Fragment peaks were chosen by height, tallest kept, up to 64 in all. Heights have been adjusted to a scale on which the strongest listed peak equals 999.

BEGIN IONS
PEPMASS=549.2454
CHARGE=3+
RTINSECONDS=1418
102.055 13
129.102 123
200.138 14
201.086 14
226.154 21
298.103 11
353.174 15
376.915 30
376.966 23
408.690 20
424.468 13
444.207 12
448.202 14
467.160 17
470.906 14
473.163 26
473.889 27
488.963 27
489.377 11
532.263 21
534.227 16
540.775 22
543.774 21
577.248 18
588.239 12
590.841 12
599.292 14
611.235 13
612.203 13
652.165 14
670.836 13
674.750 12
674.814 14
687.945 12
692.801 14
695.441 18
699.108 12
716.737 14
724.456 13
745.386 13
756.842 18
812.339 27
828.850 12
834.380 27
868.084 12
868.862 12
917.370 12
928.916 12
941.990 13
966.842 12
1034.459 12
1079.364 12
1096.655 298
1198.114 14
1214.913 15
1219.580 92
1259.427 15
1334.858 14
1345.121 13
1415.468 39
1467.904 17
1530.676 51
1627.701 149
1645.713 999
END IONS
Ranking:
#1 (-17.03)-QDAEGKAEEKEGEKD, highly likely, 90%
Modifications: cyclisation to pyroglutamate on the N-terminus
Chemical formula: C66H104N18O31
Monoisotopic mass: 1644.7115 Da
Mass error: +1.7 ppm
Explained intensity: 50%
Cleavages seen: 10 of 14
Source protein: Brain acid soluble protein 1 (BASP1, P80723)
Residues: 60-74
Annotation: imm(E) 102.055; b(3) 298.103; y(6)(2+) 353.174; y(7)-H2O(2+) 408.690; y(4) 448.202; y(13)(3+) 473.889; y(5) 577.248; y(12)(2+) 674.814; b(13)(2+) 692.801; b(14)(2+) 756.842; b(8) 812.339; y(7) 834.380; y(9) 1034.459; y(11) 1219.580; precursor 1645.713

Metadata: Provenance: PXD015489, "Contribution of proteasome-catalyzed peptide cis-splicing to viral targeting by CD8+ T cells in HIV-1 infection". Sample from Homo sapiens. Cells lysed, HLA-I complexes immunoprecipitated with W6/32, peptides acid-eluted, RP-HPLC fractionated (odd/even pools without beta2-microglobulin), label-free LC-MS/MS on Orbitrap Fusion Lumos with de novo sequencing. Conditions of this sample: strain: C8166; material: T cell line cells; treatment: uninfected; extract: HLA class I-bound peptides (W6/32 immunoprecipitation). No protease digestion was performed before the peptides were measured. Note that the instrument was Orbitrap Fusion Lumos.